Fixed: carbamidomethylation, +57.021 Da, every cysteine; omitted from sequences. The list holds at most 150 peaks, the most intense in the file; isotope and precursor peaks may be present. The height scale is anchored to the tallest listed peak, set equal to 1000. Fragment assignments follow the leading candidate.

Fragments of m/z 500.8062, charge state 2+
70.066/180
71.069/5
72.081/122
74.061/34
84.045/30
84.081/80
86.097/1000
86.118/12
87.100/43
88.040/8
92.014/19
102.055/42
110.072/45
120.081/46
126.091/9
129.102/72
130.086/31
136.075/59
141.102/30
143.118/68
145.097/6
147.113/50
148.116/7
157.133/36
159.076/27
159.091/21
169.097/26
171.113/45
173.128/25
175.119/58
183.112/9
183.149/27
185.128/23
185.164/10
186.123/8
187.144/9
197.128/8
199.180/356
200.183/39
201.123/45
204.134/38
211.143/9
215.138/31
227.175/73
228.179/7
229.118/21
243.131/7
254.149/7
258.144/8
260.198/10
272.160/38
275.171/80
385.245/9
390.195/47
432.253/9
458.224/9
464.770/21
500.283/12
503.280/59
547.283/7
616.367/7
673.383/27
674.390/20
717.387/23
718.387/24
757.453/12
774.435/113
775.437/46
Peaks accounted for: 74.061 immonium T, 84.081 immonium K-NH3, 86.097 immonium L/I, 87.100 immonium L/I M+1, 88.040 immonium D, 129.102 y1-H2O, 130.086 y1-NH3, 143.118 int(GI-CO), 147.113 y1, 148.116 y1 M+1, 159.076 int(TG), 171.113 int(GI), 186.123 y2-H2O, 187.144 int(IT-CO), 197.128 int(IT-H2O), 199.180 a2, 200.183 a2 M+1, 201.123 int(LD-CO), 204.134 y2, 215.138 int(IT), 227.175 b2, 228.179 b2 M+1, 229.118 int(LD), 254.149 int(ITG-H2O), 258.144 y3-NH3, 272.160 int(ITG), 275.171 y3, 385.245 b4, 390.195 y4, 503.280 y5, 616.367 y6, 673.383 y7, 674.390 y7 M+1, 774.435 y8, 775.437 y8 M+1
First choice: LITGILDAGK
Conf.: 99%
Alternatives: nothing close
Formula: C45H81N11O14
Precursor error: +1.4 ppm
Share of listed intensity explained: 72%
Backbone bonds with an ion: 8 of 9
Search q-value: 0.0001
Source protein: glutamate-1-semialdehyde 2,1-aminomutase (PANT1444_LOCUS16460, A0A7S0F5C6)
Position in protein: 378-387
Taxon: Phaeocystis antarctica
Measured neutral mass: 999.598 Da
Order not fixed by the main ion series: none

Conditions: Source organism: Phaeocystis antarctica. Digestion enzyme: trypsin. Mass spectrometer used: Q Exactive.